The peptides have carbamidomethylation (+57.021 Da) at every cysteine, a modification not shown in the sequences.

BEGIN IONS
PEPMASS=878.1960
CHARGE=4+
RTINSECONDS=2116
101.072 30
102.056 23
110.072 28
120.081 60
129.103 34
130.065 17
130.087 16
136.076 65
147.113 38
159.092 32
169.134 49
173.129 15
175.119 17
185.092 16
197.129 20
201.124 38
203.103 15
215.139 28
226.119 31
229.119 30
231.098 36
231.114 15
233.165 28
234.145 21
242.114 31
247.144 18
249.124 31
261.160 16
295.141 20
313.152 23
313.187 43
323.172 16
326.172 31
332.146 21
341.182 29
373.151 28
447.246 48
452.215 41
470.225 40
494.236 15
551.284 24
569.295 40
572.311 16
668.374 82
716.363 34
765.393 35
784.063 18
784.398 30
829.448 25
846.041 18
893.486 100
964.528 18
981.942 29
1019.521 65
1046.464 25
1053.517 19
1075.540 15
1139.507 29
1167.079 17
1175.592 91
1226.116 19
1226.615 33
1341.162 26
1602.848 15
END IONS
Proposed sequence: SGPVEVFITETPSQPNSHPIQWNAPQPSHISK
Assignment confidence: fairly high
PTMs: none
Mass error: +4.9 ppm
Explained intensity: 82%
Protein match: Fibronectin (FN1, P02751)
Precursor neutral mass: 3508.755 Da
Labelled peaks: 147.113 -> y1, 234.145 -> y2, 668.374 -> y6, 893.486 -> y8, 447.246 -> y8^2, 964.528 -> y9, 1602.848 -> y14, 1019.521 -> y18^2, 1175.592 -> y21^2, 784.063 -> y21^3, 1226.116 -> y22^2, 1341.162 -> y24^2, 242.114 -> b3, 341.182 -> b4, 470.225 -> b5, 569.295 -> b6, 716.363 -> b7, 829.448 -> b8, 129.103 -> y1-H2O, 130.087 -> y1-NH3, 1167.079 -> y21-NH3^2, 323.172 -> b4-H2O, 452.215 -> b5-H2O, 551.284 -> b6-H2O, 313.187 -> a4, 169.134 -> internal PV-CO, 173.129 -> internal IS-CO, 185.092 -> internal PS, 197.129 -> internal PV, 201.124 -> internal IS, 203.103 -> internal TE-CO, 215.139 -> internal IT, 226.119 -> internal QP, 229.119 -> internal VE, 231.098 -> internal TE, 233.165 -> internal FI-CO, 247.144 -> internal VF, 261.160 -> internal FI, 295.141 -> internal PSQ-H2O, 313.152 -> internal PSQ, 326.172 -> internal PVE, 332.146 -> internal TET, 572.311 -> internal PVEVF, 101.072 -> immonium Q, 102.056 -> immonium E, 110.072 -> immonium H, 120.081 -> immonium F, 159.092 -> immonium W, 784.398 -> y21^3 isotope, 1226.615 -> y22^2 isotope

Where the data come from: The sample was sourced from Homo sapiens. Sample details: material: blood plasma. These are HCD spectra.